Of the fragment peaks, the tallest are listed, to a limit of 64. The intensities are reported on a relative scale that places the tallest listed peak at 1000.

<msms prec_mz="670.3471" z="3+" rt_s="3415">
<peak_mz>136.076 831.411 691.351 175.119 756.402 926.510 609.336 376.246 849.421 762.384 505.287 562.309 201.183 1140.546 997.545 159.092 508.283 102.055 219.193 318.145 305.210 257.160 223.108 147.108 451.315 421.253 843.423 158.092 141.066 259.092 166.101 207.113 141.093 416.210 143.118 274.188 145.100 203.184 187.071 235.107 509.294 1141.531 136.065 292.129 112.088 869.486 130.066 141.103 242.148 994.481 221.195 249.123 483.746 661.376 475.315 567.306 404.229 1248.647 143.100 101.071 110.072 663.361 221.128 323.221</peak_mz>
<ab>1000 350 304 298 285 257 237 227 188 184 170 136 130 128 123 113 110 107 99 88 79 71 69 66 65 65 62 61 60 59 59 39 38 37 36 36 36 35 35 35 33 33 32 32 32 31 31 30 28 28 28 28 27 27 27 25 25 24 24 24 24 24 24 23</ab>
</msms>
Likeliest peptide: (itraq8)-AEGEASYAGLFTSFVR
ID confidence: 99%
Mods: an iTRAQ 8-plex tag on the N-terminus | Elemental formula: C84[13C]7H137N22[15N]O28 | Calculated monoisotopic mass: 2008.0209 Da | Share of listed intensity explained: 77% | Protein: Uncharacterized protein (PCOR1329_LOCUS55373, A0ABN9V7L8) | Residues: 67-82
Matched peaks: y1 at 175.119, y2 at 274.188, y3 at 421.253, y4 at 508.283, y5 at 609.336, y6 at 756.402, y7 at 869.486, y8 at 926.510, y9 at 997.545, b1 at 376.246, b2 at 505.287, b3 at 562.309, b4 at 691.351, b5 at 762.384, b6 at 849.421, b9 at 1140.546, y1-NH3 at 158.092, y2-NH3 at 257.160, y3-NH3 at 404.229, b6-H2O at 831.411, b7-H2O at 994.481, a4 at 663.361, int. EG at 187.071, int. YA-CO at 207.113, int. FT-CO at 221.128, int. YA at 235.107, int. AGL at 242.148, int. FT at 249.123, int. YAG at 292.129, immonium E at 102.055, immonium R-NH3 at 112.088, immonium Y at 136.076, tag ion at 305.210

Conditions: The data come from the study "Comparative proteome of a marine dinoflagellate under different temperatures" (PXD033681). In terms of species, the sample is from Prorocentrum donghaiense. Trizol protein extraction, reduction/alkylation, trypsin digestion, C18 desalting, iTRAQ 8-plex labelling, high-pH reversed-phase fractionation, nano-LC-MS/MS on a Q Exactive. Experimental condition: material: cells; medium: K medium in filtered seawater (30 psu); itraq mix: 19, 22, 25 and 28 °C, two biological replicates each. For digestion, trypsin was used. Fragmentation was carried out by HCD, with Q Exactive as the instrument.